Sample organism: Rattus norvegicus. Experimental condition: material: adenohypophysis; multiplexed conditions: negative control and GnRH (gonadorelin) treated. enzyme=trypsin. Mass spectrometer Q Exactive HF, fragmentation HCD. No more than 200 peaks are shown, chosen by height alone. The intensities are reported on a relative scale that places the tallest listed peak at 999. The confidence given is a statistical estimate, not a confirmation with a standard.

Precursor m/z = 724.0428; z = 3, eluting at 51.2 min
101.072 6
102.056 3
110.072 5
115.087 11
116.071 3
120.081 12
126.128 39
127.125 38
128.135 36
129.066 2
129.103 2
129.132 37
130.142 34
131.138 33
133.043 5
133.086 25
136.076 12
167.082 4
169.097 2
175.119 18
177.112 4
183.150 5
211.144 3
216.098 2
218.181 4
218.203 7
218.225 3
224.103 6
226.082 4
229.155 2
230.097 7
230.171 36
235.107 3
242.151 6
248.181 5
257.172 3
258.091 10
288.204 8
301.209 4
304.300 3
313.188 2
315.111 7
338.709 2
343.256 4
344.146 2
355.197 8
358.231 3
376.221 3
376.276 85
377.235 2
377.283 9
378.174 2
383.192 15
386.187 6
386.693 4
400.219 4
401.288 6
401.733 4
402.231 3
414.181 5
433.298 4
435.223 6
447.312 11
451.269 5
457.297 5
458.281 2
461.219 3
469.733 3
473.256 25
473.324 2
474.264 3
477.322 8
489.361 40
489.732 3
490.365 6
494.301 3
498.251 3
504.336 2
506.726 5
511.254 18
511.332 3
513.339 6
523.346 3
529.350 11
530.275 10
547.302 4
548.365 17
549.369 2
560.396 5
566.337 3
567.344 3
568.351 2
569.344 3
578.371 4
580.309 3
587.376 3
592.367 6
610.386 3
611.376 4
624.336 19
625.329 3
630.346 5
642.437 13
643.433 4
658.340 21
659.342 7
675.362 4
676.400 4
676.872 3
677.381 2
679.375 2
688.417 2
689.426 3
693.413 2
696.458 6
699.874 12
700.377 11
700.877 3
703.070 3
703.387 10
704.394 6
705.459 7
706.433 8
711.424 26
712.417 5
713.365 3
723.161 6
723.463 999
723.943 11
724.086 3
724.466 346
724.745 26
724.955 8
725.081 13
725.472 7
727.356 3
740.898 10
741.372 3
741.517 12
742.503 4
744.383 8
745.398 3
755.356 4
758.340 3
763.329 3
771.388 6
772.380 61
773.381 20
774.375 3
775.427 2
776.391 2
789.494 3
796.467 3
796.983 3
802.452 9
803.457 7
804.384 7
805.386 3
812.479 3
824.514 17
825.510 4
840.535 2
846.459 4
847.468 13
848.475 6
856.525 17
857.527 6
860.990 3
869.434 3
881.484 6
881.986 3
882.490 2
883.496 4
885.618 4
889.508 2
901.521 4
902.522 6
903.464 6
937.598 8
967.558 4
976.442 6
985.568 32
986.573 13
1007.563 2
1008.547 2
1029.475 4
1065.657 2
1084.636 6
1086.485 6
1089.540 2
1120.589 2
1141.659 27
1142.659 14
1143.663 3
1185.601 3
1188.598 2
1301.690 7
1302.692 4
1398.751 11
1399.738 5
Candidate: (+229.16)-AGN(+0.98)GQNPC(+57.02)GVEDVLQLLR, probability 0.98
Modifications: a TMT 6/10/11-plex tag on the N-terminus, deamidation on N3 and carbamidomethylation on C8
Intensity explained: 23%
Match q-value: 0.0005
Observed mass: 2169.107 Da
Peak annotations:
* 772.38 = b_6
* 126.13 = reporter ion
* 127.13 = reporter ion
* 129.13 = reporter ion
* 230.17 = cleaved tag
* 128.14 = reporter ion
* 130.14 = reporter ion
* 131.14 = reporter ion
* 985.57 = y_8
* 1141.66 = y_10
* 473.26 = b_3
* 658.34 = b_5
* 773.38 = b_6 M+1
* 175.12 = y_1
* 856.53 = y_7
* 1142.66 = y_10 M+1
* 642.44 = y_5
* 986.57 = y_8 M+1
* 699.87 = y_12 2+
* 1398.75 = y_12
* 529.35 = y_4
* 700.38 = y_12 2+ M+1
* 530.28 = b_4
* 744.38 = a_6
* 288.20 = y_2
* 315.11 = PC(+57.02)G internal
* 659.34 = b_5 M+1
* 1301.69 = y_11
* 401.29 = y_3
* 857.53 = y_7 M+1
* 1084.64 = y_9
* 101.07 = imm. Q
* 1086.49 = b_9
* 630.35 = a_5
* 414.18 = PC(+57.02)GV internal
* 133.04 = imm. C(cam)
* 967.56 = y_8-H2O
* 1302.69 = y_11 M+1
* 755.36 = b_6-NH3
* 301.21 = b_1
* 358.23 = b_2
* 1143.66 = y_10 M+2
* 102.06 = imm. E
* 700.88 = y_12 2+ M+2
* 511.33 = y_4-H2O
* 869.43 = b_7
* 344.15 = VED internal